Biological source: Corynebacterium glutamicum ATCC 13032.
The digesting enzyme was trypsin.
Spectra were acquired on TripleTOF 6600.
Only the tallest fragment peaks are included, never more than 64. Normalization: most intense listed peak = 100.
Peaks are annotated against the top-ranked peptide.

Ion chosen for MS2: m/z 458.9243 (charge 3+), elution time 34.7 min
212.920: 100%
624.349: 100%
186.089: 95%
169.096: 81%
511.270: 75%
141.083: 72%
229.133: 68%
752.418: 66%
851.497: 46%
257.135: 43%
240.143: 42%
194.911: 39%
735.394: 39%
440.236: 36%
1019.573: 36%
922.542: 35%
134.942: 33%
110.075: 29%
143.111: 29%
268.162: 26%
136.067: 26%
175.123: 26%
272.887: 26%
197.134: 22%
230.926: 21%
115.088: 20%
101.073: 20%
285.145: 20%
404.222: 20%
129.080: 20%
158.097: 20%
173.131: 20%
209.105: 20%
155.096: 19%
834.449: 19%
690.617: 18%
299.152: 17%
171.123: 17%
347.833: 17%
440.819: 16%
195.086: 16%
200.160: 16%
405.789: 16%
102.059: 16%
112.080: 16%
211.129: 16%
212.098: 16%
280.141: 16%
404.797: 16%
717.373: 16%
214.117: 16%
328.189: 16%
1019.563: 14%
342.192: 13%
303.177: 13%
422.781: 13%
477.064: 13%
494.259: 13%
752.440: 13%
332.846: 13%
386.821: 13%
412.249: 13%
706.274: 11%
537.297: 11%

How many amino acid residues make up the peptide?
15 amino acid residues.

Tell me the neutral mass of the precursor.
1373.751 Da, found by subtracting 1.00728 from the m/z and multiplying the difference by 3.

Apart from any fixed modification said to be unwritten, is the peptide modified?
No, nothing to report.

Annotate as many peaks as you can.
303.177 = y3 +AGR; 440.236 = y4 +H; 511.270 = y5 +A; 624.349 = y6 +L; 752.418 = y7 +Q; 851.497 = y8 +V; 1019.573 = y10 +PA; 186.089 = b3 +AGG; 735.394 = y7-17; 834.449 = y8-17; 101.073 = a2; 280.141 = int. AHA

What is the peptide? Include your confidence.
AGGAVPAVQLAHAGR (confidence 0.99)

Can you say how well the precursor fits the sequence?
Theoretical m/z 458.9249; mass error -1.2 ppm.